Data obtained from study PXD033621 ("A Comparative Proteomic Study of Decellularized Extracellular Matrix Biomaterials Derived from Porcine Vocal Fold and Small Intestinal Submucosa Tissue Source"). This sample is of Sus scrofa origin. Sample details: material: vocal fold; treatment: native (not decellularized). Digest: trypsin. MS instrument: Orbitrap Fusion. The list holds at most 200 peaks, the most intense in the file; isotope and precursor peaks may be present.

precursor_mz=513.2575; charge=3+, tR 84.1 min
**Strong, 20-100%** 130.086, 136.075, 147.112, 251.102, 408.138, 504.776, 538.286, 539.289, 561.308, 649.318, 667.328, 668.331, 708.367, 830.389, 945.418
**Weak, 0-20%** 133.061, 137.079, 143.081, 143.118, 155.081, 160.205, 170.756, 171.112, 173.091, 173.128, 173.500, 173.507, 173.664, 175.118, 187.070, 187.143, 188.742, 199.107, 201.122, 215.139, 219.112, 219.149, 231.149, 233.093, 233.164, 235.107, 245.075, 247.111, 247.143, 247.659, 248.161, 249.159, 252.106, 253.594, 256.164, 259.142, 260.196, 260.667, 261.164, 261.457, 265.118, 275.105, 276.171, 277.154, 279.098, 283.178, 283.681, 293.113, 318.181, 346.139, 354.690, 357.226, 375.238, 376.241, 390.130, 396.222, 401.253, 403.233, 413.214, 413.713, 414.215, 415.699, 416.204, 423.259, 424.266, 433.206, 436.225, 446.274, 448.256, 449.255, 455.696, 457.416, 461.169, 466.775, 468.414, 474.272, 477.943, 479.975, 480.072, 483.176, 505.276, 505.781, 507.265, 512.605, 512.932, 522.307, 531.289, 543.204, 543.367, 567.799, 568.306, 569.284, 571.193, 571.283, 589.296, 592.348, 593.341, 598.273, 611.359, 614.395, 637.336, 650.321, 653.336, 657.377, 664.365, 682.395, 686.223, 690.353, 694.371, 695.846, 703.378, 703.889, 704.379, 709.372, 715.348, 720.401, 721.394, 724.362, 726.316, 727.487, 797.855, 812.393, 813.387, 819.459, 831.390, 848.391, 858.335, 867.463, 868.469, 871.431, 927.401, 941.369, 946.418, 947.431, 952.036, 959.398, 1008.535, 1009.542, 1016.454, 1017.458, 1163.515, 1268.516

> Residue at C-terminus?
The residue is lysine (K).

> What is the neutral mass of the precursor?
M = (m/z − 1.00728) × 3 = 1536.751 Da.

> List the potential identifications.
FKVFADYEDYIK
Match confidence: almost certain, 99%

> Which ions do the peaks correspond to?
ion	m/z
y1	147.11
y2	260.20
y3	423.26
y4	538.29
y5	667.33
y6	830.39
y6++	415.70
y7	945.42
y8	1016.45
y9	1163.52
y11++	695.85
b2	276.17
b3	375.24
b4	522.31
b5	593.34
b6	708.37
b6++	354.69
b7	871.43
y1-NH3	130.09
y5-H2O	649.32
y7-H2O	927.40
b2-NH3	259.14
b3-H2O	357.23
b6-H2O	690.35
internal AD	187.07
internal FA	219.11
internal VF-CO	219.15
internal ED	245.08
internal VF	247.14
internal YI-CO	249.16
internal DY-CO	251.10
internal YE-CO	265.12
internal YI	277.15
internal DY	279.10
internal YE	293.11
internal VFA	318.18
internal DYE-H2O	390.13
internal DYE	408.14
internal VFAD	433.21
internal KVFA	446.27
Y immonium	136.08
Y immonium 13C	137.08
internal DY-CO 13C	252.11
b3 13C	376.24
y3 13C	424.27
y4 13C	539.29
y5-H2O 13C	650.32
y5 13C	668.33
b6 13C	709.37
y6 13C	831.39
y7 13C	946.42
y8 13C	1017.46

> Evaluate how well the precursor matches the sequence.
Taking 513.2573 as the calculated m/z, the error equals +0.4 ppm.

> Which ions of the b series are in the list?
b2, b3, b4, b5, b6 and b7.